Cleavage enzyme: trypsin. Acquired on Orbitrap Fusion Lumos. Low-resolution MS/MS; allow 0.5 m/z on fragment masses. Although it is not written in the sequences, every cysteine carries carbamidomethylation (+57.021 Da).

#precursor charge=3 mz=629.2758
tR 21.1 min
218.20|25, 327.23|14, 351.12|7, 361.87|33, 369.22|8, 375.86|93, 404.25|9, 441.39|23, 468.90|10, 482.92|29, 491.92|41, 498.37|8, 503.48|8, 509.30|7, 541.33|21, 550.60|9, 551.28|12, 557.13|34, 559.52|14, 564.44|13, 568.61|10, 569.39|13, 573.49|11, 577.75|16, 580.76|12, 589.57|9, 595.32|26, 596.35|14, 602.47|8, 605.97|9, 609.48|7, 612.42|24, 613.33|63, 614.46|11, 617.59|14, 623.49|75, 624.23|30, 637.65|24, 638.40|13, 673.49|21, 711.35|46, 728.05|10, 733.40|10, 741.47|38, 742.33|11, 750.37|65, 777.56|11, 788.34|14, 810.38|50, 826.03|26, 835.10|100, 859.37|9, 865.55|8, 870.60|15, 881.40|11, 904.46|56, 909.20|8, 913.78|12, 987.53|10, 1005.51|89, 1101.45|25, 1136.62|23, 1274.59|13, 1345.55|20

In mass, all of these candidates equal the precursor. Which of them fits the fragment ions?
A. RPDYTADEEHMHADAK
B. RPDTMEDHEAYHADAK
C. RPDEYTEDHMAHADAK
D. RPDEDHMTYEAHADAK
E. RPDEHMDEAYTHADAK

D

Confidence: 99%
Labelled peaks:
218.20 → y2
351.12 → b3-H2O
369.22 → b3
375.86 → b6++
404.25 → y4
441.39 → b7++
482.92 → b8-H2O++
491.92 → b8++
498.37 → b4
503.48 → y9++
541.33 → y5
557.13 → b14+++
564.44 → b9-H2O++
573.49 → b9++
580.76 → b15+++
595.32 → b5-H2O or y6-NH3
612.42 → y6
613.33 → b5
614.46 → b5 isotope
623.49 → prec-H2O+++
637.65 → y11++ or b10++
673.49 → b11++
741.47 → y7
742.33 → y7 isotope
750.37 → b6
777.56 → b13++
826.03 → b14-H2O++
835.10 → b14++
865.55 → y15++
870.60 → b15++
881.40 → b7
904.46 → y8
987.53 → y9-H2O
1005.51 → y9
1136.62 → y10
1274.59 → b10
1345.55 → b11